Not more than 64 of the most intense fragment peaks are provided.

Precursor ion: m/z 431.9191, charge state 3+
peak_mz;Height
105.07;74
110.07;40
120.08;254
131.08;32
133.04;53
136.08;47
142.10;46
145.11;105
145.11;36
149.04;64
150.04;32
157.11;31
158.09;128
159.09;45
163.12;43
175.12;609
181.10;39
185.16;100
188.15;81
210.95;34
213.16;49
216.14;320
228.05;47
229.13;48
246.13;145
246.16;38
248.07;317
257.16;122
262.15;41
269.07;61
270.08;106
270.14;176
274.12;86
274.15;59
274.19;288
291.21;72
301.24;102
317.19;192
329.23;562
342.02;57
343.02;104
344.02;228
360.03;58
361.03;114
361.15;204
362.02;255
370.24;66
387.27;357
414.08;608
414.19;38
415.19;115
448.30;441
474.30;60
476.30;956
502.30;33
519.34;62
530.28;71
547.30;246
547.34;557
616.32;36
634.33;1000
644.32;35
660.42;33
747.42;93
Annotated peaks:
mz,ion
120.08,imm(F)
133.04,imm(C(cam))
157.11,y1-H2O
158.09,y1-NH3
175.12,y1
185.16,internal LV-CO
188.15,a1
213.16,internal LV
216.14,b1
246.13,internal C(cam)L-CO
248.07,internal SC(cam)
257.16,y2-NH3
274.12,internal C(cam)L
274.15,y4++
274.19,y2
301.24,a2
329.23,b2
361.15,internal ISC(cam)
370.24,y3-NH3
387.27,y3
448.30,a3
476.30,b3
519.34,a4
530.28,y4-NH3
547.30,y4
547.34,b4
616.32,y5-H2O
634.33,y5
660.42,b5
747.42,y6
What it could be:
- (itraq4)-ALFAISC(cam)LVR (near certain, 99%)
Elemental formula: C56[13C]3H100N15[15N]O14S
Precursor error: -3.2 ppm
Matched intensity: 70%
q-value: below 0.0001
Protein: Hsp70-binding protein 1 (Hspbp1, Q99P31)
Position in protein: 206-215
Observed mass: 1292.735 Da

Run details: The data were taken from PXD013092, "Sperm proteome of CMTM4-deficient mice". Source species: Mus musculus. Experimental condition: material: sperm; itraq mix: Cmtm4 knockout and wild type. Digestion protease: trypsin. Run on Q Exactive.